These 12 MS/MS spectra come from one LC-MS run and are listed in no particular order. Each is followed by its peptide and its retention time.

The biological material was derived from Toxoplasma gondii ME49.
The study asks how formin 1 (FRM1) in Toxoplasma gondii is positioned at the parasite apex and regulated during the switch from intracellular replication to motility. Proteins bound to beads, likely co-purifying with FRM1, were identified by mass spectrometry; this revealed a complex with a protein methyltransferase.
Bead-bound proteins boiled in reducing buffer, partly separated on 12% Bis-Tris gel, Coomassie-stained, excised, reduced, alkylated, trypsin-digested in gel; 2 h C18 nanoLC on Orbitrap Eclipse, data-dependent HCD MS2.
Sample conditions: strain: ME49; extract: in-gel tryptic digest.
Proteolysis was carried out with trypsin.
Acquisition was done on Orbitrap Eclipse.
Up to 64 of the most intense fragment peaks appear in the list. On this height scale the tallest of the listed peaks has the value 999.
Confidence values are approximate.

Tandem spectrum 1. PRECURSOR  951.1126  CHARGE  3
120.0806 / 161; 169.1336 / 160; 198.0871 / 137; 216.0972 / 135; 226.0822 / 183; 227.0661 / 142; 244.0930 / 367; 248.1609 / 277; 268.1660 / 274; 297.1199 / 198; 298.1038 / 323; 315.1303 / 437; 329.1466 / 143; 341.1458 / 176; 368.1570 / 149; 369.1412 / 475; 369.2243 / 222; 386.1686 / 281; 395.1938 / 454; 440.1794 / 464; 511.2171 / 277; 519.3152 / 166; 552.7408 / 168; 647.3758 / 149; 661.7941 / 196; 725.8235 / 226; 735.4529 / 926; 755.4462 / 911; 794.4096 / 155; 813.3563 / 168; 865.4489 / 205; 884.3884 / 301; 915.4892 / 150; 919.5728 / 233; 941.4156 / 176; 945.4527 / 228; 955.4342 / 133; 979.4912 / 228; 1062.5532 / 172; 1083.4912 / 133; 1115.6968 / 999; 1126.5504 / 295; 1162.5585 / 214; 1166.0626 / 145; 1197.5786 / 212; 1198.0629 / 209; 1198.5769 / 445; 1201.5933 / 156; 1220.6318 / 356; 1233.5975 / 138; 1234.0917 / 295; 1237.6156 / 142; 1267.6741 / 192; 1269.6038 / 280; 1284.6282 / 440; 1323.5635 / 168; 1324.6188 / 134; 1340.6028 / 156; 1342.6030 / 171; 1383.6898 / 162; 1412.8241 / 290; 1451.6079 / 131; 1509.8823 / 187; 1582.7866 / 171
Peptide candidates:
1. QDAAAAAEAADHFAQVSAFNAM[Oxidation]QSALTK (prob. 99%)
Ions assigned: 248.1609: y2 | 519.3152: y5 | 647.3758: y6 | 794.4096: y7 | 865.4489: y8 | 979.4912: y9 | 1126.5504: y10 | 1197.5786: y11 | 1284.6282: y12 | 1383.6898: y13 | 1582.7866: y15 | 1162.5585: y22^2 | 1198.0629: y23^2 | 1233.5975: y24^2 | 244.0930: b2 | 315.1303: b3 | 386.1686: b4 | 1340.6028: b14 | 915.4892: y9-CH4SO | 1062.5532: y10-CH4SO | 1220.6318: y12-CH4SO | 1201.5933: y24-CH4SO^2 | 226.0822: b2-H2O | 227.0661: b2-NH3 | 297.1199: b3-H2O | 298.1038: b3-NH3 | 368.1570: b4-H2O | 369.1412: b4-NH3 | 440.1794: b5-NH3 | 511.2171: b6-NH3 | 552.7408: b12-H2O^2 | 1323.5635: b14-NH3 | 661.7941: b14-H2O^2 | 1451.6079: b15-NH3 | 725.8235: b15-H2O^2 | 216.0972: a2 | 945.4527: p-NH3^3 | 329.1466: DAAA internal | 120.0806: Imm-F | 1234.0917: y24^2 M+1
Another precursor seems to contribute: YYQAQETPFDVPPAEPVAIPVAVPPR [z=3] - 369.2243: y3 | 735.4529: y7 | 919.5728: y9 | 1115.6968: y11 | 1342.6030: b11 | 1412.8241: y14 | 1509.8823: y15
RT (min): 99.6

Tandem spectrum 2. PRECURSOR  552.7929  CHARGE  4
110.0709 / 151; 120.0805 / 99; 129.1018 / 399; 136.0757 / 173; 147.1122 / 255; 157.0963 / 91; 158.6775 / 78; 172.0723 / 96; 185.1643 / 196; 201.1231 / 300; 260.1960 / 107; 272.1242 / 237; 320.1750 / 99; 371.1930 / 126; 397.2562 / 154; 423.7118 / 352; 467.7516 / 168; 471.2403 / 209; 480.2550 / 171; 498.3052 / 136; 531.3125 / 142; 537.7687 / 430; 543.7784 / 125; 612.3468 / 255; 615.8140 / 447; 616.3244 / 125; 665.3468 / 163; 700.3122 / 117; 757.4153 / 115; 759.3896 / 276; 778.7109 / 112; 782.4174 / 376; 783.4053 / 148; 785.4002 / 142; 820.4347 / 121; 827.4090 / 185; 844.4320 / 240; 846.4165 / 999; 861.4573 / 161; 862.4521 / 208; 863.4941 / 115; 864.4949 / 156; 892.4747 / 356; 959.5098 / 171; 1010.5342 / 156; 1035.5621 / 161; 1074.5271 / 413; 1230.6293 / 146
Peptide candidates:
1. NGTVIHGTVVGVDISM[Oxidation]NTHLK (prob. 99%)
Ions assigned: 147.1122: y1 | 260.1960: y2 | 397.2562: y3 | 498.3052: y4 | 612.3468: y5 | 759.3896: y6 | 846.4165: y7 | 423.7118: y7^2 | 959.5098: y8 | 480.2550: y8^2 | 1074.5271: y9 | 537.7687: y9^2 | 1230.6293: y11 | 615.8140: y11^2 | 665.3468: y12^2 | 862.4521: y16^2 | 172.0723: b2 | 1035.5621: b11 | 129.1018: y1-H2O | 371.1930: y6-H2O^2 | 782.4174: y7-CH4SO | 785.4002: y15-NH3^2 | 1010.5342: y19-NH3^2 | 861.4573: b9-H2O | 616.3244: b13-H2O^2 | 157.0963: VG internal | 201.1231: TV internal | 272.1242: GVD internal | 110.0709: Imm-H
RT (min): 56.2

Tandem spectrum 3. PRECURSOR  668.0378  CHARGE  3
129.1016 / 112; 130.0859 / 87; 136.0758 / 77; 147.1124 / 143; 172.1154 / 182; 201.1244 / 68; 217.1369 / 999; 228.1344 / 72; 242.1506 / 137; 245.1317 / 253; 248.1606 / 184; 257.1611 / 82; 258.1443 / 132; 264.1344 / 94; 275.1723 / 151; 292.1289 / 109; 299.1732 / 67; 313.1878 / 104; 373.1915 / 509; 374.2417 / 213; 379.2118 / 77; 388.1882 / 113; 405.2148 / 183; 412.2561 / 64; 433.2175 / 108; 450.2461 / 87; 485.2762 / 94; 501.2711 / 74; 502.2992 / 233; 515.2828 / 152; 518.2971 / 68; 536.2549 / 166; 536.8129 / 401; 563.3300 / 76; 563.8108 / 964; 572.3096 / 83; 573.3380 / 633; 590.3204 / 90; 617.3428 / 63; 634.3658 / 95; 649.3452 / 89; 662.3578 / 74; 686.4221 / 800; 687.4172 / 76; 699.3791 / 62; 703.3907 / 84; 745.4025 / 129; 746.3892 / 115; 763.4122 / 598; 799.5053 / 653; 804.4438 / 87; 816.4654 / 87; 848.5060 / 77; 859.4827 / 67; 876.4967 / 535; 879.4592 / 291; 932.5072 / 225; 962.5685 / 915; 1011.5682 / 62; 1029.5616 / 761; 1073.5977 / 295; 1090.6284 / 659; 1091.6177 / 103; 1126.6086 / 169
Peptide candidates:
1. QLHALAELPPGATLNIDTK (prob. 99%)
Ions assigned: 147.1124: y1 | 248.1606: y2 | 590.3204: y5 | 703.3907: y6 | 804.4438: y7 | 932.5072: y9 | 1029.5616: y10 | 515.2828: y10^2 | 1126.6086: y11 | 563.8108: y11^2 | 242.1506: b2 | 379.2118: b3 | 450.2461: b4 | 563.3300: b5 | 634.3658: b6 | 763.4122: b7 | 876.4967: b8 | 129.1016: y1-H2O | 130.0859: y1-NH3 | 572.3096: y5-H2O | 433.2175: b4-NH3 | 617.3428: b6-NH3 | 745.4025: b7-H2O | 746.3892: b7-NH3 | 662.3578: p-NH3^3
Another precursor seems to contribute: MIQYLLAQVQK [z=2] - 245.1317: b2 | 275.1723: y2 | 373.1915: b3 | 374.2417: y3 | 502.2992: y4 | 536.2549: b4 | 573.3380: y5 | 686.4221: y6 | 799.5053: y7 | 962.5685: y8 | 1090.6284: y9
RT (min): 76.3

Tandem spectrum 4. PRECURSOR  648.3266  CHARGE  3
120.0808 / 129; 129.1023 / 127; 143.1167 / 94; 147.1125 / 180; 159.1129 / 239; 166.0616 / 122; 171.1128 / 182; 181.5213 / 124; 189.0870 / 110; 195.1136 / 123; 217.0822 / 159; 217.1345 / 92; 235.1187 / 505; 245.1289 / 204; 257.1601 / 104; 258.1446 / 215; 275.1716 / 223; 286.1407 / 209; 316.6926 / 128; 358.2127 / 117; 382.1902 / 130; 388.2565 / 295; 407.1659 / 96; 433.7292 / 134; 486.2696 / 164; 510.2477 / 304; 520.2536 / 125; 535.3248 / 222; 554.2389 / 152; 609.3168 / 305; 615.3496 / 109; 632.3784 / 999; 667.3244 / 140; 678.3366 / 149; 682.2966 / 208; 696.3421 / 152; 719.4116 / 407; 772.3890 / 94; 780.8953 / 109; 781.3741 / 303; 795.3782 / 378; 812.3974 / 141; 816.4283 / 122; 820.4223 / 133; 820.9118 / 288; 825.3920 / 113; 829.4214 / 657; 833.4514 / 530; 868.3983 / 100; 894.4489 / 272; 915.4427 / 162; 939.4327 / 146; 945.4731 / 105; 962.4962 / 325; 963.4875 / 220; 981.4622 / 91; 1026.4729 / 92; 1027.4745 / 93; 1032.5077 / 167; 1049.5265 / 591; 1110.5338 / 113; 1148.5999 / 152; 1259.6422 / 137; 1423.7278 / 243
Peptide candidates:
1. IGDPHFQVSENSPFLQK (prob. 99%)
Ions assigned: 147.1125: y1 | 275.1716: y2 | 388.2565: y3 | 535.3248: y4 | 632.3784: y5 | 316.6926: y5^2 | 719.4116: y6 | 833.4514: y7 | 962.4962: y8 | 1049.5265: y9 | 1148.5999: y10 | 1423.7278: y12 | 780.8953: y13^2 | 829.4214: y14^2 | 915.4427: y16^2 | 171.1128: b2 | 286.1407: b3 | 520.2536: b5 | 667.3244: b6 | 795.3782: b7 | 894.4489: b8 | 1110.5338: b10 | 129.1023: y1-H2O | 257.1601: y2-H2O | 615.3496: y5-NH3 | 816.4283: y7-NH3 | 945.4731: y8-NH3 | 1032.5077: y9-NH3 | 1259.6422: y11-NH3 | 772.3890: y13-NH3^2 | 820.4223: y14-H2O^2 | 820.9118: y14-NH3^2 | 143.1167: a2 | 258.1446: a3 | 189.0870: SE-CO internal | 217.0822: SE internal | 217.1345: PF-CO internal | 235.1187: PH internal | 245.1289: PF internal | 358.2127: PFL internal | 382.1902: PHF internal | 407.1659: GDPH internal | 486.2696: PFLQ internal | 510.2477: PHFQ internal | 609.3168: PHFQV internal | 120.0808: Imm-F
RT (min): 69.0

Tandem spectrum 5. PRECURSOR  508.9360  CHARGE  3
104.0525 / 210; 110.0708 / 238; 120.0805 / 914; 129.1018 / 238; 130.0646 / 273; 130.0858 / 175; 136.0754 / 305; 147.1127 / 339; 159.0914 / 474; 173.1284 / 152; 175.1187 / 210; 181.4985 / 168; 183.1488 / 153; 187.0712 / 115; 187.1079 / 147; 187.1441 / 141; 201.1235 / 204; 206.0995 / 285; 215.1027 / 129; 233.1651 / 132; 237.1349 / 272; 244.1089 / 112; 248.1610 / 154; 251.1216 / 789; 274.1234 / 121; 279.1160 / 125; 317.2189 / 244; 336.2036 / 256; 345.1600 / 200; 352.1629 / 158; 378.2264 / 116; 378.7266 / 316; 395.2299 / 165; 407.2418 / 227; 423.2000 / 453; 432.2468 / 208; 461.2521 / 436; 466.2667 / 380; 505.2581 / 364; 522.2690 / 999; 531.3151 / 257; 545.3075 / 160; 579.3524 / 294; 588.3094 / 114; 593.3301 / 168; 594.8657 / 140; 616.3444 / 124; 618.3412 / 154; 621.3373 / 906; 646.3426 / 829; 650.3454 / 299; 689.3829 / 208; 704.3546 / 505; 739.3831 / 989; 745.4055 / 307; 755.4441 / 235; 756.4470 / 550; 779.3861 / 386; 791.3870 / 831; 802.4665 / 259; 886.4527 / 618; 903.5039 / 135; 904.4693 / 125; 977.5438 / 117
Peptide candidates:
1. VDHAVVISGWGWAK (prob. 99%)
Ions assigned: 147.1127: y1 | 461.2521: y4 | 704.3546: y6 | 791.3870: y7 | 904.4693: y8 | 215.1027: b2 | 352.1629: b3 | 423.2000: b4 | 522.2690: b5 | 621.3373: b6 | 129.1018: y1-H2O | 130.0858: y1-NH3 | 201.1235: y2-NH3 | 886.4527: y8-H2O | 187.1079: a2 | 110.0708: Imm-H | 159.0914: Imm-W
Another precursor seems to contribute: VHVAWGEVDVDGLK [z=3] - 237.1349: b2 | 317.2189: y3 | 336.2036: b3 | 407.2418: b4 | 432.2468: y4 | 531.3151: y5 | 646.3426: y6 | 650.3454: b6 | 779.3861: b7
RT (min): 72.1

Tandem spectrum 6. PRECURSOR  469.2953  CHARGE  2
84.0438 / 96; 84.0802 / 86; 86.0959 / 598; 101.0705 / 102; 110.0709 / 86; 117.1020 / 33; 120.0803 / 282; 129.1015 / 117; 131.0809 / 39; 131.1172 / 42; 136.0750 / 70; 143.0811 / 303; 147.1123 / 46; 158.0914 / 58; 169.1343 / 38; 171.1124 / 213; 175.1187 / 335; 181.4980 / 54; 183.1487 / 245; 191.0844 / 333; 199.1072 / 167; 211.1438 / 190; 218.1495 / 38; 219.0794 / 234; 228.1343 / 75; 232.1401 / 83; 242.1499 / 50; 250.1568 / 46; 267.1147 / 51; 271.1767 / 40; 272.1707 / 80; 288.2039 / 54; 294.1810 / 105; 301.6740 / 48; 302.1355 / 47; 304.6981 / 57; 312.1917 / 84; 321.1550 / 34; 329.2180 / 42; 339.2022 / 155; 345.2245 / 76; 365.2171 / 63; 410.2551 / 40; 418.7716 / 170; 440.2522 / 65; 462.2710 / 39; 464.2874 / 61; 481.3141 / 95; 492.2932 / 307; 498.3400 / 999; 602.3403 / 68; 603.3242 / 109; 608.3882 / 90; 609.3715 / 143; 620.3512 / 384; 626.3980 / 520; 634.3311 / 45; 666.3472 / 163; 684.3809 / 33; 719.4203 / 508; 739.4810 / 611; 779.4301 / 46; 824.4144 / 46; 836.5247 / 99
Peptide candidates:
1. TPLQPLLR (prob. 99%)
Ions assigned: 175.1187: y1 | 288.2039: y2 | 498.3400: y4 | 626.3980: y5 | 739.4810: y6 | 418.7716: y7^2 | 199.1072: b2 | 312.1917: b3 | 440.2522: b4 | 158.0914: y1-NH3 | 271.1767: y2-NH3 | 481.3141: y4-NH3 | 609.3715: y5-NH3 | 410.2551: y7-NH3^2 | 294.1810: b3-H2O | 171.1124: a2 | 183.1487: PL-CO internal | 211.1438: PL internal | 242.1499: LQ internal | 339.2022: PLQ internal | 84.0438: Imm-Q-NH3 | 86.0959: Imm-L/I | 101.0705: Imm-Q
RT (min): 53.4

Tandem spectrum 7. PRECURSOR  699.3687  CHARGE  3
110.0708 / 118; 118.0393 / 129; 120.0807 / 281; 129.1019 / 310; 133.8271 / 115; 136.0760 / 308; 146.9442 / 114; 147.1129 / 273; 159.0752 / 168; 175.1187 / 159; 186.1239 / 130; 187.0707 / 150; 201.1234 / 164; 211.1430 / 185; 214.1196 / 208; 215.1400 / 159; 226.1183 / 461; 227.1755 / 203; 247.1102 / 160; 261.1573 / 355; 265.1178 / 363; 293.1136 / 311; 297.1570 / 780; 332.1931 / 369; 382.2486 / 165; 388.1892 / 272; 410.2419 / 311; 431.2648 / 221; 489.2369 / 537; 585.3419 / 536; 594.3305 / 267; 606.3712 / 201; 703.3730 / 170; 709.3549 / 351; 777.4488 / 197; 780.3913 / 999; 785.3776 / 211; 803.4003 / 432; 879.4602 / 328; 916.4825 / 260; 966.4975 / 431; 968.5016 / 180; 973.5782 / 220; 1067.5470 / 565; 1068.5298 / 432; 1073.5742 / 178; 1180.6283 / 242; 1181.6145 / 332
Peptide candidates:
1. EYLTPQAILTSVADYVANK (prob. 99%)
Ions assigned: 147.1129: y1 | 261.1573: y2 | 332.1931: y3 | 431.2648: y4 | 594.3305: y5 | 709.3549: y6 | 780.3913: y7 | 879.4602: y8 | 966.4975: y9 | 1067.5470: y10 | 1180.6283: y11 | 293.1136: b2 | 803.4003: b7 | 916.4825: b8 | 129.1019: y1-H2O | 388.1892: b3-H2O | 489.2369: b4-H2O | 785.3776: b7-H2O | 265.1178: a2 | 187.0707: AD internal | 215.1400: LT internal | 226.1183: PQ internal | 227.1755: IL internal | 297.1570: PQA internal | 410.2419: PQAI internal | 136.0760: Imm-Y
RT (min): 111.7

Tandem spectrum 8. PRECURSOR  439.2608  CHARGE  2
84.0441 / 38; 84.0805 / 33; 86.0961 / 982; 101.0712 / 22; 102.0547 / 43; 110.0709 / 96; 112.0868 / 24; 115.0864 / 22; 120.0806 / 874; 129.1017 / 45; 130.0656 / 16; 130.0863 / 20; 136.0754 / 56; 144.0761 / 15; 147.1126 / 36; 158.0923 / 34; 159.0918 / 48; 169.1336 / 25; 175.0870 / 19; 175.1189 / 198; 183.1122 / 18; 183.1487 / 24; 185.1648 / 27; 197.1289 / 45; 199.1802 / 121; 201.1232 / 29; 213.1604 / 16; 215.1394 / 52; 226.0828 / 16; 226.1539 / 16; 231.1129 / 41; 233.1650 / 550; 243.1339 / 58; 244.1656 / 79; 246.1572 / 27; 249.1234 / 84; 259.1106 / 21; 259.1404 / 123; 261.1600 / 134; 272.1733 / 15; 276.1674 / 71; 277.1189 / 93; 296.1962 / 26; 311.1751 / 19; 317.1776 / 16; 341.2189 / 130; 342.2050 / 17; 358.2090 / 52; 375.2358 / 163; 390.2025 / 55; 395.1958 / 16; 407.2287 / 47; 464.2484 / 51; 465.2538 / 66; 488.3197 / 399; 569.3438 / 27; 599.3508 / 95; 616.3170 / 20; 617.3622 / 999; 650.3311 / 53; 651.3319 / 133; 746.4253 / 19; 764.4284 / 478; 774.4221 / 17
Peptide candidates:
1. LFEIVTR (prob. 99%)
Ions assigned: 175.1189: y1 | 276.1674: y2 | 375.2358: y3 | 488.3197: y4 | 617.3622: y5 | 764.4284: y6 | 261.1600: b2 | 390.2025: b3 | 158.0923: y1-NH3 | 259.1404: y2-NH3 | 358.2090: y3-NH3 | 599.3508: y5-H2O | 746.4253: y6-H2O | 233.1650: a2 | 183.1122: VT-H2O internal | 185.1648: IV-CO internal | 201.1232: VT internal | 213.1604: IV internal | 215.1394: EI-CO internal | 243.1339: EI internal | 249.1234: FE-CO internal | 277.1189: FE internal | 342.2050: EIV internal | 84.0441: Imm-E-H2O | 86.0961: Imm-L/I | 102.0547: Imm-E | 112.0868: Imm-R-NH3 | 120.0806: Imm-F
RT (min): 59.2

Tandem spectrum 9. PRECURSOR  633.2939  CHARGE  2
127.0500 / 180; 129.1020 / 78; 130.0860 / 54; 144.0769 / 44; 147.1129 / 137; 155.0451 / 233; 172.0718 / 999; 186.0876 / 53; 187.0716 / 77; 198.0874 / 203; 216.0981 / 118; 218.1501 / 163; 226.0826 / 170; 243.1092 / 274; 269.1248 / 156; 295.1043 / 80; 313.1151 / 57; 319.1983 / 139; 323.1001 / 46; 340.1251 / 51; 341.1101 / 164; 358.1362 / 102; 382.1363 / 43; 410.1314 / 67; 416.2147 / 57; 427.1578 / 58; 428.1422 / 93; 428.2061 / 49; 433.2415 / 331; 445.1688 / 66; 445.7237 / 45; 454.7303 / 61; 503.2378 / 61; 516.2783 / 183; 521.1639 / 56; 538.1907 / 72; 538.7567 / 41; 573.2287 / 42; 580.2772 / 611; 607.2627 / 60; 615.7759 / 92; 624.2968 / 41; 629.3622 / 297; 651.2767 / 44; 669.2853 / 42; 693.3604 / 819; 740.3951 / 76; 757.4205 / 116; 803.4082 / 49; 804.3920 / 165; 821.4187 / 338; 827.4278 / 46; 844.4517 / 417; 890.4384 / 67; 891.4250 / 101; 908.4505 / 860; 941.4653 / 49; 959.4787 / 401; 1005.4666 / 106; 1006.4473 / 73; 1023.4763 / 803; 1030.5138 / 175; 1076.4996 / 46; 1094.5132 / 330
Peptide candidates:
1. GNADSQLM[Oxidation]NTAK (prob. 99%)
Ions assigned: 147.1129: y1 | 218.1501: y2 | 319.1983: y3 | 433.2415: y4 | 580.2772: y5 | 693.3604: y6 | 821.4187: y7 | 908.4505: y8 | 454.7303: y8^2 | 1023.4763: y9 | 1094.5132: y10 | 172.0718: b2 | 243.1092: b3 | 358.1362: b4 | 445.1688: b5 | 573.2287: b6 | 129.1020: y1-H2O | 130.0860: y1-NH3 | 416.2147: y4-NH3 | 516.2783: y5-CH4SO | 629.3622: y6-CH4SO | 757.4205: y7-CH4SO | 803.4082: y7-H2O | 804.3920: y7-NH3 | 844.4517: y8-CH4SO | 890.4384: y8-H2O | 891.4250: y8-NH3 | 445.7237: y8-H2O^2 | 959.4787: y9-CH4SO | 1005.4666: y9-H2O | 1006.4473: y9-NH3 | 503.2378: y9-H2O^2 | 1030.5138: y10-CH4SO | 1076.4996: y10-H2O | 538.7567: y10-H2O^2 | 155.0451: b2-NH3 | 226.0826: b3-NH3 | 340.1251: b4-H2O | 341.1101: b4-NH3 | 427.1578: b5-H2O | 428.1422: b5-NH3 | 669.2853: b7-NH3 | 144.0769: a2 | 186.0876: NA internal | 187.0716: AD internal | 198.0874: SQ-H2O internal | 216.0981: SQ internal
RT (min): 14.0

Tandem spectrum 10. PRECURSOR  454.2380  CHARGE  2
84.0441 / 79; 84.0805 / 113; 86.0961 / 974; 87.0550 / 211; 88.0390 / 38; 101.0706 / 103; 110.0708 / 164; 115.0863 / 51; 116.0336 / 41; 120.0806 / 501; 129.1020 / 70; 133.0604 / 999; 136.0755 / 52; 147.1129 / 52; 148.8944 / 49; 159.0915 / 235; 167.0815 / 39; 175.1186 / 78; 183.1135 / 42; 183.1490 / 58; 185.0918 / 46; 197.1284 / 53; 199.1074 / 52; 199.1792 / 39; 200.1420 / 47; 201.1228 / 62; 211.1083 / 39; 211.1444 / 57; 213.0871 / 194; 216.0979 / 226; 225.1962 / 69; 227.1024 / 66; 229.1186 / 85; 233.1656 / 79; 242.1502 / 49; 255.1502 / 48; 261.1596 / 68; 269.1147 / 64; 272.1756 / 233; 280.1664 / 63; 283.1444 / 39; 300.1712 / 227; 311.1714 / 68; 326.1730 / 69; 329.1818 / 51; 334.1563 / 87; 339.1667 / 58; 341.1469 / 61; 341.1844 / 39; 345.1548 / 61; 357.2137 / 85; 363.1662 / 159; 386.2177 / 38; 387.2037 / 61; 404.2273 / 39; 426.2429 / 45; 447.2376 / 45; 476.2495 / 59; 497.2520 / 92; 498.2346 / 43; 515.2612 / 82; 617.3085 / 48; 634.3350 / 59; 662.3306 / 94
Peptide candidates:
1. WLSQFLN (prob. 98%)
Ions assigned: 133.0604: y1 | 300.1712: b2 | 387.2037: b3 | 515.2612: b4 | 662.3306: b5 | 116.0336: y1-NH3 | 229.1186: y2-NH3 | 497.2520: b4-H2O | 498.2346: b4-NH3 | 272.1756: a2 | 634.3350: a5 | 183.1135: LS-H2O internal | 201.1228: LS internal | 216.0979: SQ internal | 233.1656: FL-CO internal | 261.1596: FL internal | 311.1714: LSQ-H2O internal | 329.1818: LSQ internal | 345.1548: SQF-H2O internal | 363.1662: SQF internal | 476.2495: LSQF internal | 84.0441: Imm-Q-NH3 | 86.0961: Imm-L/I | 87.0550: Imm-N | 101.0706: Imm-Q | 120.0806: Imm-F | 159.0915: Imm-W
RT (min): 88.7

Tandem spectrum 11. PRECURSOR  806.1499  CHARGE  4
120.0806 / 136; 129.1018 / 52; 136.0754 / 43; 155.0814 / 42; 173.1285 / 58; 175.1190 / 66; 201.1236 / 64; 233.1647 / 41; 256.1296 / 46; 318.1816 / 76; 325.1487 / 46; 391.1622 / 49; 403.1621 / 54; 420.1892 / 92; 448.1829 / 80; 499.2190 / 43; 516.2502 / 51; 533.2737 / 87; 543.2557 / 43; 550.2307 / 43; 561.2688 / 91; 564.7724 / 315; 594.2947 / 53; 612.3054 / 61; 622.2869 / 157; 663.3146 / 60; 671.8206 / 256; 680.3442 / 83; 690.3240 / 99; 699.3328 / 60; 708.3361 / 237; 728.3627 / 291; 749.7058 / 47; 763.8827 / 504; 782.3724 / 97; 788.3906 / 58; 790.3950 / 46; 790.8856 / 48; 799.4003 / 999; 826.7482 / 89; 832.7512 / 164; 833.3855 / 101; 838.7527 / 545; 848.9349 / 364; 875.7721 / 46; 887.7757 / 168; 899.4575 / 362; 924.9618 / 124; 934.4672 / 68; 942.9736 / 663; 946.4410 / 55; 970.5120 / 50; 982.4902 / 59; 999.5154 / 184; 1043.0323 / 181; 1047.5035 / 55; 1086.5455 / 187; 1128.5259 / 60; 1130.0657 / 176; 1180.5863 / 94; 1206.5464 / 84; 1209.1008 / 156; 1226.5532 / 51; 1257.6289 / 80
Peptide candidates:
1. AGDGFLFPGTSSSLSTVAALVDC[Carbamidomethyl]SQSHRPTR (prob. 99%)
Ions assigned: 175.1190: y1 | 564.7724: y9^2 | 622.2869: y10^2 | 671.8206: y11^2 | 728.3627: y12^2 | 763.8827: y13^2 | 799.4003: y14^2 | 533.2737: y14^3 | 848.9349: y15^2 | 899.4575: y16^2 | 942.9736: y17^2 | 999.5154: y18^2 | 1043.0323: y19^2 | 1086.5455: y20^2 | 1130.0657: y21^2 | 1180.5863: y22^2 | 1209.1008: y23^2 | 1257.6289: y24^2 | 838.7527: y24^3 | 887.7757: y25^3 | 788.3906: y30^4 | 448.1829: b5 | 561.2688: b6 | 708.3361: b7 | 790.3950: y14-H2O^2 | 790.8856: y14-NH3^2 | 934.4672: y17-NH3^2 | 543.2557: b6-H2O | 690.3240: b7-H2O | 1206.5464: b13-H2O | 420.1892: a5 | 680.3442: a7 | 155.0814: PG internal | 173.1285: SL-CO internal | 201.1236: SL internal | 256.1296: PGT internal | 318.1816: GFL internal | 120.0806: Imm-F
RT (min): 97.1

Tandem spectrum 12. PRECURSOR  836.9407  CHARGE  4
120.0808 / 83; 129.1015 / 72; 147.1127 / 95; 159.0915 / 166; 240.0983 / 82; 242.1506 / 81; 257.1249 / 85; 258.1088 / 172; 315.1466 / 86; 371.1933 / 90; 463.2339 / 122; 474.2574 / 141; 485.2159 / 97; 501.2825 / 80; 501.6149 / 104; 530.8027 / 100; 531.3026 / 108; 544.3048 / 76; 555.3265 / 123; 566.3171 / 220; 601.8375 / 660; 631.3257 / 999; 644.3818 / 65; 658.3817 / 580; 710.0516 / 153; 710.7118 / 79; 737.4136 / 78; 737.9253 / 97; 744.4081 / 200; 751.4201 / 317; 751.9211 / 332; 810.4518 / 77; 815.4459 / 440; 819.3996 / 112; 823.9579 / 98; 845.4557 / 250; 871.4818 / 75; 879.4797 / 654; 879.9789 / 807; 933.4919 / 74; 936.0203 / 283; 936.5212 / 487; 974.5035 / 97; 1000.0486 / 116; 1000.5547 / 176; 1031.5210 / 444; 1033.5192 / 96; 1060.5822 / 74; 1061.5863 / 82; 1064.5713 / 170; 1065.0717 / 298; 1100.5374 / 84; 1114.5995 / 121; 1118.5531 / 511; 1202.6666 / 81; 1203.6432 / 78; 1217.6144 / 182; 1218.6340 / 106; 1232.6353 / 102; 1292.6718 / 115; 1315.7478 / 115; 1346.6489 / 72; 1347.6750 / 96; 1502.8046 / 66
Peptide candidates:
1. RPTSIPASHLAALWQQIQEVSGETLPAC[Carbamidomethyl]GVK (prob. 99%)
Ions assigned: 147.1127: y1 | 463.2339: y4 | 631.3257: y6 | 744.4081: y7 | 845.4557: y8 | 974.5035: y9 | 1031.5210: y10 | 1118.5531: y11 | 1217.6144: y12 | 1346.6489: y13 | 555.3265: b5 | 810.4518: b8 | 474.2574: b9^2 | 1060.5822: b10 | 530.8027: b10^2 | 566.3171: b11^2 | 1202.6666: b12 | 601.8375: b12^2 | 1315.7478: b13 | 658.3817: b13^2 | 751.4201: b14^2 | 501.2825: b14^3 | 815.4459: b15^2 | 879.4797: b16^2 | 936.0203: b17^2 | 1000.0486: b18^2 | 1064.5713: b19^2 | 710.0516: b19^3 | 129.1015: y1-H2O | 1100.5374: y11-H2O | 1114.5995: b11-NH3 | 1292.6718: b24-NH3^2 | 240.0983: QE-H2O internal | 242.1506: QI internal | 257.1249: QQ internal | 258.1088: QE internal | 315.1466: WQ internal | 371.1933: IQE internal | 485.2159: PAC[Carbamidomethyl]GV internal | 159.0915: Imm-W | 501.6149: b14^3 M+1 | 531.3026: b10^2 M+1 | 751.9211: b14^2 M+1 | 879.9789: b16^2 M+1 | 936.5212: b17^2 M+1 | 1000.5547: b18^2 M+1 | 1061.5863: b10 M+1 | 1065.0717: b19^2 M+1
RT (min): 104.2